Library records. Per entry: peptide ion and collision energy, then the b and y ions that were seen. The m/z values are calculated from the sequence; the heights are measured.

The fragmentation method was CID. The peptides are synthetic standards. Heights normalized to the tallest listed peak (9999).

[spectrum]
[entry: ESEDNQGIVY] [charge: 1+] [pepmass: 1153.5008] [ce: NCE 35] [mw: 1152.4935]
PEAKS
- 346.12 <21> b(3)
- 394.23 <31> y(3)
- 451.26 <68> y(4)
- 461.15 <130> b(4)
- 575.19 <280> b(5)
- 579.31 <833> y(5)
- 693.36 <563> y(6)
- 703.25 <1072> b(6)
- 760.27 <472> b(7)
- 808.38 <821> y(7)
- 873.36 <6215> b(8)
- 937.43 <5234> y(8)
- 972.43 <9999> b(9)
- 1024.46 <43> y(9)

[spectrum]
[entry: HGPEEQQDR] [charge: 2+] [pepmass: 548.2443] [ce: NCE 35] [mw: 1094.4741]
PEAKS
- 175.12 <2510> y(1)
- 195.09 <3613> b(2)
- 290.15 <1449> y(2)
- 402.68 <448> y(6) 2+
- 418.20 <2298> y(3)
- 421.18 <1084> b(4)
- 461.19 <2485> b(8) 2+
- 479.71 <7416> y(8) 2+
- 675.31 <2844> y(5)
- 678.28 <1293> b(6)
- 804.35 <437> y(6)
- 901.40 <9999> y(7)
- 921.37 <2479> b(8)
- 958.42 <7978> y(8)

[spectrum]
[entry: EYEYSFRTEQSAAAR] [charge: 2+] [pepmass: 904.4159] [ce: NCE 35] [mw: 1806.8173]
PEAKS
- 293.11 <333> b(2)
- 317.19 <208> y(3)
- 366.69 <22> y(7) 2+
- 388.23 <313> y(4)
- 417.21 <22> y(8) 2+
- 422.16 <227> b(3)
- 475.26 <615> y(5)
- 488.21 <26> b(7) 2+
- 495.26 <169> y(9) 2+
- 568.79 <357> y(10) 2+
- 585.22 <504> b(4)
- 603.26 <2915> b(9) 2+
- 603.32 <2915> y(6)
- 612.31 <434> y(11) 2+
- 672.25 <262> b(5)
- 693.84 <8534> y(12) 2+
- 710.80 <166> b(11) 2+
- 732.36 <1401> y(7)
- 746.32 <50> b(12) 2+
- 758.36 <745> y(13) 2+
- 817.36 <205> b(14) 2+
- 819.32 <173> b(6)
- 833.41 <2822> y(8)
- 839.89 <9999> y(14) 2+
- 975.42 <805> b(7)
- 989.51 <40> y(9)
- 1076.47 <584> b(8)
- 1136.58 <72> y(10)
- 1205.51 <2225> b(9)
- 1223.61 <80> y(11)
- 1333.57 <416> b(10)
- 1386.68 <9> y(12)
- 1420.60 <236> b(11)
- 1491.64 <520> b(12)
- 1515.72 <13> y(13)
- 1562.68 <539> b(13)
- 1633.71 <1334> b(14)

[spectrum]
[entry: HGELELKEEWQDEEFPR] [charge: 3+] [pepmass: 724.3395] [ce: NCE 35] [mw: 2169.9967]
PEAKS
- 195.09 <9> b(2)
- 219.11 <11> b(4) 2+
- 272.17 <1113> y(2)
- 324.13 <967> b(3)
- 339.17 <51> y(5) 2+
- 340.17 <37> b(6) 2+
- 404.22 <136> b(7) 2+
- 419.24 <3562> y(3)
- 437.21 <1077> b(4)
- 460.71 <186> y(7) 2+
- 468.74 <841> b(8) 2+
- 533.26 <1639> b(9) 2+
- 548.28 <2837> y(4)
- 553.75 <554> y(8) 2+
- 566.26 <3388> b(5)
- 618.27 <681> y(9) 2+
- 626.30 <709> b(10) 2+
- 677.33 <4541> y(5)
- 679.34 <5566> b(6)
- 690.33 <1258> b(11) 2+
- 746.84 <1485> y(11) 2+
- 747.85 <4160> b(12) 2+
- 792.35 <5742> y(6)
- 803.38 <4338> y(12) 2+
- 807.44 <1542> b(7)
- 812.37 <918> b(13) 2+
- 867.90 <1625> y(13) 2+
- 876.89 <1461> b(14) 2+
- 920.41 <4343> y(7)
- 924.44 <4016> y(14) 2+
- 936.48 <332> b(8)
- 950.42 <1220> b(15) 2+
- 988.97 <3962> y(15) 2+
- 998.95 <50> b(16) 2+
- 1017.48 <9999> y(16) 2+
- 1065.52 <842> b(9)
- 1106.49 <3606> y(8)
- 1235.53 <1651> y(9)
- 1251.60 <319> b(10)
- 1364.58 <1233> y(10)
- 1492.67 <192> y(11)
- 1494.69 <134> b(12)
- 1605.75 <97> y(12)